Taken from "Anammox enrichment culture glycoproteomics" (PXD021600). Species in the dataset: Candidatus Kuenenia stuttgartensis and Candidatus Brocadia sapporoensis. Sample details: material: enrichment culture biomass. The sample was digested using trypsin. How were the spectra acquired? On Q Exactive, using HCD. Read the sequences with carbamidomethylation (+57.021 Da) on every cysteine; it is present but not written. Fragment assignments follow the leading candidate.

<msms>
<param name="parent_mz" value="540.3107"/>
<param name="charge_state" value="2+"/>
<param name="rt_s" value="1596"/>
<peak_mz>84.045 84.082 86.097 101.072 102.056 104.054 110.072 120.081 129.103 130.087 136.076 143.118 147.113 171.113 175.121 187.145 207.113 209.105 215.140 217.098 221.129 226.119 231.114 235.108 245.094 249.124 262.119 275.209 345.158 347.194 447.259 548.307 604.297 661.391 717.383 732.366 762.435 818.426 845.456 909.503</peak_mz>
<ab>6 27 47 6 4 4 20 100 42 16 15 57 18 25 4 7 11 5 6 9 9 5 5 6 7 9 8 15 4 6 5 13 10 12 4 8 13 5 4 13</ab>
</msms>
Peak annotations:
84.082  imm(K-NH3)
86.097  imm(L/I)
120.081  imm(F)
129.103  y1-H2O+
130.087  y1-NH3+
143.118  a2+
147.113  y1+
171.113  b2+
187.145  int(TI-CO)
215.140  int(TI)
221.129  int(FT-CO)
231.114  int(FT-H2O)
249.124  int(FT)
275.209  y2+
447.259  y4+
548.307  y5+
661.391  y6+
762.435  y7+
909.503  y8+
Best candidate: AVFTITGDKK
Probability correct: 0.99
Chemical formula: C49H82N12O15; Intensity explained: 74%; Cleavages seen: 7 of 9; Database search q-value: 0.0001; From protein: Exported protein (KsCSTR_20780, Q1Q2W2); Residues: 102-111
Probably co-isolated: FNTIEQAEK (2+), giving b2+ 262.119, y3+ 347.194, y5+ 604.297, y6+ 717.383, y7+ 818.426